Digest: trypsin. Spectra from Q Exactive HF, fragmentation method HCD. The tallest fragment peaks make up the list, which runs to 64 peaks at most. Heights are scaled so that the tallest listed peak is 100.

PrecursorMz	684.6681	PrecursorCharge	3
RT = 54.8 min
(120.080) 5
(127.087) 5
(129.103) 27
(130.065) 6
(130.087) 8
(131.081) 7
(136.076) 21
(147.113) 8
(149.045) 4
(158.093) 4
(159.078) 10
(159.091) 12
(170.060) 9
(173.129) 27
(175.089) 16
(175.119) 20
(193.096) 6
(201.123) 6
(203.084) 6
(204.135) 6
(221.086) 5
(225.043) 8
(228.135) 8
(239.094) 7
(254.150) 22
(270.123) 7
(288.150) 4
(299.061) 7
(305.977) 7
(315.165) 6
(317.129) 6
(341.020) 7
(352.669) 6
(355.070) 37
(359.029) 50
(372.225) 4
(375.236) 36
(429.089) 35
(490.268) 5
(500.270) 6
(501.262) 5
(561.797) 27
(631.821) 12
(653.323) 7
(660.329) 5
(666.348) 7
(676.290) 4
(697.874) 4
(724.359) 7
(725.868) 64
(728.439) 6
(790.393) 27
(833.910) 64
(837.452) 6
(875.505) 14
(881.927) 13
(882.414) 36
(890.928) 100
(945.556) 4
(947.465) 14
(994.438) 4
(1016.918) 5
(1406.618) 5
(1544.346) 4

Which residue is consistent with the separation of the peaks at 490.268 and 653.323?
They sit 163.055 apart, and that matches tyrosine (Y) (residue mass 163.063).

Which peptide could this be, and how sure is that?
#1 ASINSEGGVDRELAYDISR	secure

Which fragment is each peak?
175.119 is y1, 375.236 is y3, 490.268 is y4, 653.323 is y5, 724.359 is y6, 837.452 is y7, 561.797 is y9^2, 725.868 is y13^2, 790.393 is y14^2, 833.910 is y15^2, 890.928 is y16^2, 947.465 is y17^2, 159.078 is b2, 158.093 is y1-NH3, 660.329 is y11-NH3^2, 881.927 is y16-H2O^2, 882.414 is y16-NH3^2, 254.150 is b3-H2O, 131.081 is a2, 173.129 is internal SI-CO, 201.123 is internal SI, 228.135 is internal IN, 315.165 is internal SIN, 136.076 is Y immonium